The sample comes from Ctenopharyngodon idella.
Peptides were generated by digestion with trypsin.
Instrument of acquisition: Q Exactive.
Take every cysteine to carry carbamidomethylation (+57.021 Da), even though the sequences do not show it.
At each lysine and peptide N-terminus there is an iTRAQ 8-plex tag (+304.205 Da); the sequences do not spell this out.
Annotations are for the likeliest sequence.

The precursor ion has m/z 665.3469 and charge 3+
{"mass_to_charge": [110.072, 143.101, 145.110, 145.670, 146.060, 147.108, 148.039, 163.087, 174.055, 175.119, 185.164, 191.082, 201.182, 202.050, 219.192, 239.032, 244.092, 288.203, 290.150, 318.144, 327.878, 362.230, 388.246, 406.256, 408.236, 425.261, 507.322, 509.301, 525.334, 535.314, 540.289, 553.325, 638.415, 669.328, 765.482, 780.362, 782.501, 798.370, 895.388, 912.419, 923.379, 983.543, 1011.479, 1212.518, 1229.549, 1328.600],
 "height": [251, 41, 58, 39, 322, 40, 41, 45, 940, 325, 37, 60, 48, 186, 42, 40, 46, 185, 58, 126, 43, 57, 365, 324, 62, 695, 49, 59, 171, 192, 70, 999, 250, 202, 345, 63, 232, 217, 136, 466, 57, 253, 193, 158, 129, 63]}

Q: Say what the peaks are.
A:
175.119 → y1 +R
288.203 → y2 +L
425.261 → y3 +H
540.289 → y4 +D
669.328 → y5 +E
798.370 → y6 +E
912.419 → y7 +N
1011.479 → y8 +V
1229.549 → y9 +W[Dioxidation]
1328.600 → y10 +V
406.256 → b1 +T
553.325 → b2 +F
765.482 → b4 +LV
983.543 → b5 +W[Dioxidation]
408.236 → y3-NH3
780.362 → y6-H2O
895.388 → y7-NH3
1212.518 → y9-NH3
535.314 → b2-H2O
525.334 → a2
638.415 → a3
244.092 → int NE
290.150 → int VW[Dioxidation]-CO
318.144 → int VW[Dioxidation]
110.072 → immonium H

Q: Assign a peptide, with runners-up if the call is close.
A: TFLVW[Dioxidation]VNEEDHLR
Confidence: 90%

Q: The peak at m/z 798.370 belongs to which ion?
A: The identity of the m/z 798.370 peak is y6: the last 6 residues (EEDHLR), charge 1+.